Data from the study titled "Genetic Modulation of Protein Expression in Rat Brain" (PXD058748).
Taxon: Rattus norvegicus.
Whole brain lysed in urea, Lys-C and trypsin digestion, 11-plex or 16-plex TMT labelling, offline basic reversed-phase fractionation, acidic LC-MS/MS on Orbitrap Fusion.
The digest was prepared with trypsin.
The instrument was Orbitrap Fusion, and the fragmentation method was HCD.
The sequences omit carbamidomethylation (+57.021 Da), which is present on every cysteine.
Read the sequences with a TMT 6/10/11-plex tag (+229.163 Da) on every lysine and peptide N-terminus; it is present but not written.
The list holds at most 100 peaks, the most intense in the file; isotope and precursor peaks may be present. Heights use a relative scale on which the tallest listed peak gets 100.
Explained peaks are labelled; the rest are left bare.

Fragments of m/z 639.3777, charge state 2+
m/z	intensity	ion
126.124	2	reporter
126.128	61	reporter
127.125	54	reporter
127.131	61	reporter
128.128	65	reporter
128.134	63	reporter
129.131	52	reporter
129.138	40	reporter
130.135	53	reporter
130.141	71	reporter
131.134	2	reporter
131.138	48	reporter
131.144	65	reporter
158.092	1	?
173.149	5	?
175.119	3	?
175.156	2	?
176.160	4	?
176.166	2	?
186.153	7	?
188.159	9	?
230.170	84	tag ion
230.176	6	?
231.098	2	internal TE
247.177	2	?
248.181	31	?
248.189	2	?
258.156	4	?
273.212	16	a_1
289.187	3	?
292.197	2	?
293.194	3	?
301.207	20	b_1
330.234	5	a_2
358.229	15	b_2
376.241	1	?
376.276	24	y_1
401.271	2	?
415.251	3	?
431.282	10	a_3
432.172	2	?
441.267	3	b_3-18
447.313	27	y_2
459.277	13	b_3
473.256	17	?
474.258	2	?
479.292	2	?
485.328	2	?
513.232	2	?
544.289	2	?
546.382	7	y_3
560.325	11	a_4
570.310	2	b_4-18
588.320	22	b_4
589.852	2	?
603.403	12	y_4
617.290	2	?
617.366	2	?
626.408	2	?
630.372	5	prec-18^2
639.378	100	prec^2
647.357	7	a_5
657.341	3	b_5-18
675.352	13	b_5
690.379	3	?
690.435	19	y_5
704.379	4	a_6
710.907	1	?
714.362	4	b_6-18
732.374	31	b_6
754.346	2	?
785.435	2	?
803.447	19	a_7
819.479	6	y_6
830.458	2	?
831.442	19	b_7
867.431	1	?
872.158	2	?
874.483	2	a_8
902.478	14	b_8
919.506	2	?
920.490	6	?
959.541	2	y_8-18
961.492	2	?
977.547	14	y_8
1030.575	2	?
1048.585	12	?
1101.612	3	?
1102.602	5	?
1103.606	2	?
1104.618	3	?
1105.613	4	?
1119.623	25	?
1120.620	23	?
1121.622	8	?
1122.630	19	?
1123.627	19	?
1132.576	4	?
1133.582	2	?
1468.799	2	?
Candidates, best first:
* AGTESGVAK | secure
Monoisotopic mass: 1276.7393 Da
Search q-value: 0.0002
Protein match: Solute carrier family 12 member 2 (Slc12a2, E9PTX9)
Protein positions: 115-123
Organism: Rattus norvegicus
Observed mass: 1276.741 Da
Residues whose order the peaks leave open: none